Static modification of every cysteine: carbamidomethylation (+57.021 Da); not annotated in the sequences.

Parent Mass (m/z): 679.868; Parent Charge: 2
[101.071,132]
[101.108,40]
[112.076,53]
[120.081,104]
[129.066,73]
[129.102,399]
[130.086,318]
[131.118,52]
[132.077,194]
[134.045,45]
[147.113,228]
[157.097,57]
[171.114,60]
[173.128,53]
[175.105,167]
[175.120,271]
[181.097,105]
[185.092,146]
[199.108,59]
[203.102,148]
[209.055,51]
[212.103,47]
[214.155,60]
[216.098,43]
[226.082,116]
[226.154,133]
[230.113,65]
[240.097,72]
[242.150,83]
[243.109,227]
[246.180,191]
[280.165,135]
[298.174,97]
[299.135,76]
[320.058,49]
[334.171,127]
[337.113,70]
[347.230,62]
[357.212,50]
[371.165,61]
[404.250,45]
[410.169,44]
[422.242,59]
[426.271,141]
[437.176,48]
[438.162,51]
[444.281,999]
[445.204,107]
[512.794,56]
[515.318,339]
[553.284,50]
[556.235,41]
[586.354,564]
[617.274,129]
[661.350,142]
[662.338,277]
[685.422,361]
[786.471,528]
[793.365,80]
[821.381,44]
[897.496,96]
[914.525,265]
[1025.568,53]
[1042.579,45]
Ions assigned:
101.071	Q immonium
101.108	K immonium
129.102	y1-18
130.086	y1-17
147.113	y1
171.114	int VA
175.105	a2
181.097	int PT-18
185.092	b2-18
199.108	int PT
203.102	b2
212.103	int QT-18
216.098	int TN
230.113	int QT
242.150	int VAA
243.109	int NQ
246.180	y2
280.165	int PTV-18
298.174	int PTV
299.135	b3-18
347.230	y3
371.165	int NQQ
426.271	y4-18
444.281	y4
445.204	b4
512.794	y10-18(2+)
515.318	y5
556.235	b5-17
586.354	y6
685.422	y7
786.471	y8
897.496	y9-17
914.525	y9
1025.568	y10-17
1042.579	y10
Rank 1: TTNQQTVAAPTVK
Conf.: high, 99%
Other contenders: nothing close
Modified residues: none | Elemental formula: C57H99N17O21 | Theoretical neutral mass: 1357.7201 Da | Intensity explained: 71% | Bond coverage: 11 of 12

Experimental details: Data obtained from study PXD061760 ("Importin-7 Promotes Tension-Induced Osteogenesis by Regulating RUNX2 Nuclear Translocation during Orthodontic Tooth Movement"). Sampled organism(s): Rattus norvegicus. The sample: material: bone marrow mesenchymal stem cells (lysate); pull-down: IgG control; extract: immunoprecipitate. The peptides result from digestion with trypsin. The data come from Q Exactive. Processing: isotope clusters collapsed and converted to charge 1; other peaks left as measured.